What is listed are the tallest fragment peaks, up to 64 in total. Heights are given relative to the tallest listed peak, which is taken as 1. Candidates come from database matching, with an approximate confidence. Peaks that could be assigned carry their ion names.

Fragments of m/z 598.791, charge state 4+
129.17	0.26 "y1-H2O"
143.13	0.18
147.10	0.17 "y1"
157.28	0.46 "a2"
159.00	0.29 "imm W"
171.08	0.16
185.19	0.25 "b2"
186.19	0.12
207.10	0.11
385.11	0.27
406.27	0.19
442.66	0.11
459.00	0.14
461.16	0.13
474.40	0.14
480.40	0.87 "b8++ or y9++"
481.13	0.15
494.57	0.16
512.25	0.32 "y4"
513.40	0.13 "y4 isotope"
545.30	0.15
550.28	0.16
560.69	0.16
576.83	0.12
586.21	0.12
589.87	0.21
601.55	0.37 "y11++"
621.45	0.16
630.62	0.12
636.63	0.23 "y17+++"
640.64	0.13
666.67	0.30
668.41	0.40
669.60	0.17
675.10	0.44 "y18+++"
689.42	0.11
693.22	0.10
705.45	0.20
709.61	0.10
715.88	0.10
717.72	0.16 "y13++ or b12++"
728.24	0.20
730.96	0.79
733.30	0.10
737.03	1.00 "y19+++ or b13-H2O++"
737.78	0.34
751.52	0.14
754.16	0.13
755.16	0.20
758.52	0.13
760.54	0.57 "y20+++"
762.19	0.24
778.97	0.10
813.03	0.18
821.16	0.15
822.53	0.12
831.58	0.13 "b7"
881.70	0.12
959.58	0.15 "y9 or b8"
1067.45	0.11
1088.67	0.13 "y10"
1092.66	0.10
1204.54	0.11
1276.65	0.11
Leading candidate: IAWDKGC(+57.02)QTMIEGPGHVPMHK (prob. 0.98)
Calculated mass: 2391.1286 Da; From protein: Phosphomethylpyrimidine synthase (thiC, A0AAX3WLL3); Location: 406-426; Protein's organism: Methylorubrum extorquens; Observed mass: 2391.135 Da; Order not shown by the fragments: K5-C7, Q8-M10, E12-V17, P18-H20

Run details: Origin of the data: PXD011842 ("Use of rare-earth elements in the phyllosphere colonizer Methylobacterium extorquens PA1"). Source organism: Methylorubrum extorquens PA1. Sample details: strain: PA1; material: bacterial cells. Proteins were proteolysed with trypsin. The peptide ions were fragmented by HCD; the mass spectrometer was Orbitrap Fusion. Expect fragment mass errors of up to 0.5 m/z.